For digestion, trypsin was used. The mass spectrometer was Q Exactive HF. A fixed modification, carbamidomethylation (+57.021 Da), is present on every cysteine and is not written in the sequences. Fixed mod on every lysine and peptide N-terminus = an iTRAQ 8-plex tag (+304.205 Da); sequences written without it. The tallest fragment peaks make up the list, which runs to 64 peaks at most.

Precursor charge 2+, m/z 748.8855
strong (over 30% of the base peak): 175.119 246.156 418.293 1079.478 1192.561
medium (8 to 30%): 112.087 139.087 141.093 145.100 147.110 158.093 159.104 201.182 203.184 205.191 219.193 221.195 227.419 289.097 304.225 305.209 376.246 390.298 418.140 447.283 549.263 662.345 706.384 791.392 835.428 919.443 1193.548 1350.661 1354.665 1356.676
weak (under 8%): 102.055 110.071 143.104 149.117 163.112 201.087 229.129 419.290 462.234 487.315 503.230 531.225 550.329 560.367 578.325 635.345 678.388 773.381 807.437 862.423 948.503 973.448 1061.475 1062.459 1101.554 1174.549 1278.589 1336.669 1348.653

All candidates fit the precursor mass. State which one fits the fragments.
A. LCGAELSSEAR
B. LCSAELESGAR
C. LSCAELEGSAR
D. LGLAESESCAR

The answer is A. Matches (b and y ions) = 15 for A, 6 for B, 4 for C and 4 for D.

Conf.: near certain, 99%
Fragment assignments:
1079.478 → y10
246.156 → y2
175.119 → y1
418.293 → b1
919.443 → y9
662.345 → y6
835.428 → b5
305.209 → tag ion
158.093 → y1-NH3
549.263 → y5
791.392 → y7
418.140 → int. CGAE
390.298 → a1
706.384 → b4
112.087 → R-NH3 immonium
289.097 → int. CGA
578.325 → b2
462.234 → y4
862.423 → y8
1061.475 → y10-H2O
229.129 → y2-NH3
1062.459 → y10-NH3
102.055 → E immonium
550.329 → a2
635.345 → b3
201.087 → int. AE
948.503 → b6
773.381 → y7-H2O
678.388 → a4
807.437 → a5